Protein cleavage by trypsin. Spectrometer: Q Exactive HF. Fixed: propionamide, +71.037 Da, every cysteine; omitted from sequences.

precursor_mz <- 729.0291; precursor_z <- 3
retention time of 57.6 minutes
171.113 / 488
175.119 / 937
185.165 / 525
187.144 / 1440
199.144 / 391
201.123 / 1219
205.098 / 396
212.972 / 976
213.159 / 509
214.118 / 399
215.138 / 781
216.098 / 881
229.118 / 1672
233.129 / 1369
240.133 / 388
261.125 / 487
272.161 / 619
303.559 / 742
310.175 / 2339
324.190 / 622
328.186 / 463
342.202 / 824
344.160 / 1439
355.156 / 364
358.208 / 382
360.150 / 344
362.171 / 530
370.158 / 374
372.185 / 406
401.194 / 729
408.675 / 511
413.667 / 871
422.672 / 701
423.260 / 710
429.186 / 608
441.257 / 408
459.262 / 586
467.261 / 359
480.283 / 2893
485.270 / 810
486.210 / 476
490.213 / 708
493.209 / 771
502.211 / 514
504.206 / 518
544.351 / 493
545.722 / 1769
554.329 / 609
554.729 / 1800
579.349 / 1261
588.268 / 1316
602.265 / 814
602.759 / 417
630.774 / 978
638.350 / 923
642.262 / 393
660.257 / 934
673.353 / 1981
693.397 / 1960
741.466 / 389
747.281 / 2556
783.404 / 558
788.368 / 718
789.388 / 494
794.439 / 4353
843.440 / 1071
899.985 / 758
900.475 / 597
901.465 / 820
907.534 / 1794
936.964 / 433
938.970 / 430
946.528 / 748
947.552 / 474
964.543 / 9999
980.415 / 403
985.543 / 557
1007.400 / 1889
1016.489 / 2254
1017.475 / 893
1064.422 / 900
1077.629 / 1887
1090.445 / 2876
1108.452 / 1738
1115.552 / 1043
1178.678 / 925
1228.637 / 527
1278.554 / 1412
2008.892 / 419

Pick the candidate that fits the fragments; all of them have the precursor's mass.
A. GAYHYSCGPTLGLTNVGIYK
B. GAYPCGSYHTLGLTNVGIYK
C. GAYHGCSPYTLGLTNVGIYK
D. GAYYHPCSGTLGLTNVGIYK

It is C, GAYHGCSPYTLGLTNVGIYK. Matched fragment ions of the b and y series: 16 for A, 15 for B, 20 for C and 15 for D.

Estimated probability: 0.99
Interpreted peaks: int(LG) = 171.113 | int(TL-CO) = 187.144 | int(NV) = 214.118 | int(TL) = 215.138 | int(TN) = 216.098 | int(PY-CO) = 233.129 | int(PY) = 261.125 | int(TLG) = 272.161 | y2 = 310.175 | int(PYT-H2O) = 344.160 | int(PYT) = 362.171 | int(TNVG) = 372.185 | a4 = 401.194 | b8-H2O 2+ = 413.667 | b8 2+ = 422.672 | y3 = 423.260 | b4 = 429.186 | y4 = 480.283 | b5 = 486.210 | b9 2+ = 504.206 | b10-H2O 2+ = 545.722 | b10 2+ = 554.729 | y5 = 579.349 | b11-H2O 2+ = 602.265 | b12-H2O 2+ = 630.774 | b6 = 660.257 | y6 = 693.397 | b7 = 747.281 | y7 = 794.439 | y8 = 907.534 | y17-NH3 2+ = 938.970 | y9-H2O = 946.528 | y9 = 964.543 | b9 = 1007.400 | y10 = 1077.629 | b10-H2O = 1090.445 | b10 = 1108.452 | y11 = 1178.678 | b12 = 1278.554
Apparently also in the isolation window: EVLVDIDPQVSDK (2+, m/z 728.88): b2 = 229.118 | b3 = 342.202 | y6 = 673.353 | y8 = 901.465 | y9 = 1016.489 | y10 = 1115.552 | y11 = 1228.637